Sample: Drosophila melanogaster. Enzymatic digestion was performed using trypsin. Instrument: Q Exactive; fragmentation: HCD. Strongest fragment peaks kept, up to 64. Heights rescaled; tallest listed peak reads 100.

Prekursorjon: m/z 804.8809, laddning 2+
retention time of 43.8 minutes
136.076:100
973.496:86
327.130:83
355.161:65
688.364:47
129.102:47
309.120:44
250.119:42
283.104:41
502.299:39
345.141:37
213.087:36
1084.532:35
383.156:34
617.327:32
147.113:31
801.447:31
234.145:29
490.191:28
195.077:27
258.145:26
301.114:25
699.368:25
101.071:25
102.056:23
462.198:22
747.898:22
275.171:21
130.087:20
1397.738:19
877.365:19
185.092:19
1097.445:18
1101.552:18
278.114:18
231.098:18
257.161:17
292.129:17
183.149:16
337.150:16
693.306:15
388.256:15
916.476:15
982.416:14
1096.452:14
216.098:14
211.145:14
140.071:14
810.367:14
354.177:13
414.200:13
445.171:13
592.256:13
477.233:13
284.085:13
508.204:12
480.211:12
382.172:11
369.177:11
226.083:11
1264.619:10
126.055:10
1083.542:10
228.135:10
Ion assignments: 147.11 y1 +K, 275.17 y2 +Q, 388.26 y3 +L, 502.30 y4 +N, 617.33 y5 +D, 688.36 y6 +A, 801.45 y7 +I, 916.48 y8 +D, 973.50 y9 +G, 1101.55 y10 +Q, 1264.62 y11 +Y, 231.10 b2 +ET, 345.14 b3 +N, 508.20 b4 +Y, 129.10 y1-H2O, 130.09 y1-NH3, 257.16 y2-H2O, 258.15 y2-NH3, 1083.54 y10-H2O, 1084.53 y10-NH3, 213.09 b2-H2O, 327.13 b3-H2O, 490.19 b4-H2O, 102.06 a1, 480.21 a4, 216.10 int TN, 228.14 int NL, 250.12 int NY-CO, 278.11 int NY, 292.13 int YQ, 301.11 int QGD, 414.20 int QGDI, 101.07 immonium Q, 136.08 immonium Y
Interpretation: ETNYQGDIADNLQK [99%]
Modifications: none | Chemical formula: C67H105N19O27 | Monoisotopic mass: 1607.7427 Da | Precursor error: +2.8 ppm | Matched intensity: 62% | Bonds covered: 12 of 13 | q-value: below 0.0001 | Source protein: Importin-9 (Ipo9, Q9VGP4) | Organism: Drosophila melanogaster